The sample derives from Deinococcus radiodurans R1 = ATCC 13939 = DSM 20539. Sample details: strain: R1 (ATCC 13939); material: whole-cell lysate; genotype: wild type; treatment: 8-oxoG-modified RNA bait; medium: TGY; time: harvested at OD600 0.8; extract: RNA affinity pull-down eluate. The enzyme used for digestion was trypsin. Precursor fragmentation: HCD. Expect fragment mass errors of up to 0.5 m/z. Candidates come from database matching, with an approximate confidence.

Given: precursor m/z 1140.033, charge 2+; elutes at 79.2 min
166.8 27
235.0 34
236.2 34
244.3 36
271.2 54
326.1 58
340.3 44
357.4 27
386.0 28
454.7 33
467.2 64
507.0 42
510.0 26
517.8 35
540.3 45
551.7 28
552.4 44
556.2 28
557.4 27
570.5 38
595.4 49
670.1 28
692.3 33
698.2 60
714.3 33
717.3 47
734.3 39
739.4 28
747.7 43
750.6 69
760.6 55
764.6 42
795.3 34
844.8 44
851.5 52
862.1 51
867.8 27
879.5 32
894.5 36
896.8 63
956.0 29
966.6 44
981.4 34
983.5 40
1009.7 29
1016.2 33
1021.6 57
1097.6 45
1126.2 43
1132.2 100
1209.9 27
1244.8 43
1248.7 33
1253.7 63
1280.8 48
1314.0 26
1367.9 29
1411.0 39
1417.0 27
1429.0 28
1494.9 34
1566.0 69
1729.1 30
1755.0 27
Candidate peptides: {"GNVVDTQHDTDALQAYFQEK": 0.80}
Identified fragments: {"y13": 1566.0, "b12": 1253.7, "b3": 271.2, "b8": 851.5, "y9": 1097.6, "b9": 966.6, "b14": 1494.9, "y5 or b7": 714.3, "b16": 1729.1, "y8-NH3": 1009.7, "y4": 551.7, "y12": 1429.0, "y11": 1314.0}